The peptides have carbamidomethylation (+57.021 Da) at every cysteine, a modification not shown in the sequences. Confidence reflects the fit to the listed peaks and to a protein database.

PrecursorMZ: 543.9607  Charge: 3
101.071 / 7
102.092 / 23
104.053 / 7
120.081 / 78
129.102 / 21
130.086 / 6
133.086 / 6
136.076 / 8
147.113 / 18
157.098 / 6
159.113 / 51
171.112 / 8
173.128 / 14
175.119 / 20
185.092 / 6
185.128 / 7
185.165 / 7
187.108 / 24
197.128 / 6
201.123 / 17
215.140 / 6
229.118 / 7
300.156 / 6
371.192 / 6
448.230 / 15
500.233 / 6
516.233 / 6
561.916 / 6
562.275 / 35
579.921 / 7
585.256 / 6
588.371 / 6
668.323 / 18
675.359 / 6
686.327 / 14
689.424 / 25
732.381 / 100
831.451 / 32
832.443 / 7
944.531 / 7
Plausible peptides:
1. SVLDAAQ(deam)IVGLNCLR (prob. 99%)
PTMs: deamidation on Q7
Molecular formula: C69H120N20O23S
Error: +2.9 ppm
Matched intensity: 60%
Taxon: Homo sapiens
Measured neutral mass: 1628.860 Da
Fragment assignments:
175.119 y1
448.230 y3
562.275 y4
675.359 y5
732.381 y6
831.451 y7
944.531 y8
187.108 b2
686.327 b7
668.323 b7-H2O
159.113 a2
129.102 int. VG-CO
157.098 int. VG
171.112 int. GL
201.123 int. LD-CO
229.118 int. LD
300.156 int. LDA
371.192 int. LDAA

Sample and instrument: Material from Homo sapiens was analysed. Conditions of this sample: material: colorectal tissue, microdissected cells (FFPE); clinical group: cancer. The peptides come from proteins digested with trypsin. The method of fragmentation was HCD.